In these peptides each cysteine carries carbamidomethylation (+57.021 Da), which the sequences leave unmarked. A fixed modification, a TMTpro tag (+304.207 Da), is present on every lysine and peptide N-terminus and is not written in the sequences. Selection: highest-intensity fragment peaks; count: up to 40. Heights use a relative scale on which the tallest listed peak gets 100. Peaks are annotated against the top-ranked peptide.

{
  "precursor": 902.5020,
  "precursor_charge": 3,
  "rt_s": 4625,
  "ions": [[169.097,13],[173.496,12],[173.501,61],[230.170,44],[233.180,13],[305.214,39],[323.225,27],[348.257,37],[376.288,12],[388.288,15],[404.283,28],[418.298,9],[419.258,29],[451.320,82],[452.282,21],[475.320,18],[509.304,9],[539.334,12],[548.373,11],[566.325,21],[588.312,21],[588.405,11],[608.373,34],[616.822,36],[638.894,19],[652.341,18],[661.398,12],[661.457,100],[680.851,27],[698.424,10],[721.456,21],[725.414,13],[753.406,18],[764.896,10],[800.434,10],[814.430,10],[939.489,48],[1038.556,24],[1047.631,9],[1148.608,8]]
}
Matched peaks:
451.320 → y1
661.457 → y3
404.283 → b1
661.398 → b3
939.489 → b5
1038.556 → b6
588.312 → b7++
616.822 → b8++
652.341 → b9++
680.851 → b10++
764.896 → b12++
814.430 → b13++
376.288 → a1
169.097 → internal PA
305.214 → whole tag
Possible identities:
1. VWAYDVHGAGPAVSSSGVPIK [near certain]
Calculated mass: 2704.4834 Da
Explained intensity: 49%
Backbone bonds with an ion: 12 of 20
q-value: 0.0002
Protein: Adenine nucleotide translocase lysine methyltransferase (Antkmt, A6HD52)
Location: 203-223

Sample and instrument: Taxon: Rattus norvegicus. Sample details: material: whole brain. Cleavage enzyme: trypsin. Instrument used: Orbitrap Fusion. Fragmentation used: HCD.